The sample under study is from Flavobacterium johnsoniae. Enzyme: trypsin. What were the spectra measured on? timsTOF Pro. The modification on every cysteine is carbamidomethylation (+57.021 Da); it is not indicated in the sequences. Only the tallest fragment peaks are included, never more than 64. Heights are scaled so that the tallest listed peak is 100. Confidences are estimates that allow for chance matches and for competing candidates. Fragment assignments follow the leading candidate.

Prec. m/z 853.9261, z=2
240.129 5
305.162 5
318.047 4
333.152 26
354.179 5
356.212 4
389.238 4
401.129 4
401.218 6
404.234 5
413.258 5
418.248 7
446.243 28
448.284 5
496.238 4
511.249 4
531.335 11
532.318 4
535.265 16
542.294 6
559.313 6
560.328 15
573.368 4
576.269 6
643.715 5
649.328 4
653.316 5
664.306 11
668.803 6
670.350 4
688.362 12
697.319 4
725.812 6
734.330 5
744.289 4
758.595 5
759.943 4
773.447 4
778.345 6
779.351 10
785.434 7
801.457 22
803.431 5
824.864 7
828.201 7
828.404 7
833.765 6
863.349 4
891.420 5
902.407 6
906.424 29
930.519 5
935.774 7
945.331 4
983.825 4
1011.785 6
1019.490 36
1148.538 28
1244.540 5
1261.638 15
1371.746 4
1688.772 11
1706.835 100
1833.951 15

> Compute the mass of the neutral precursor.
1705.838 Da, which is the difference m/z − 1.00728 multiplied by 2.

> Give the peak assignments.
a3	305.162
b3	333.152
a4	418.248
b4	446.243
y4	535.265
b5-NH3	542.294
b5	559.313
y5	664.306
b6-H2O	670.350
b6	688.362
y6	778.345
b7	801.457
y7	906.424
y8	1019.490
y9	1148.538
y10	1261.638

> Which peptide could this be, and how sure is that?
1. FGQIIELQNESWSR [99%]

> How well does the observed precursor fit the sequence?
The error is -2.8 ppm relative to the theoretical m/z of 853.9285.

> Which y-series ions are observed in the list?
y4, y5, y6, y7, y8, y9 and y10.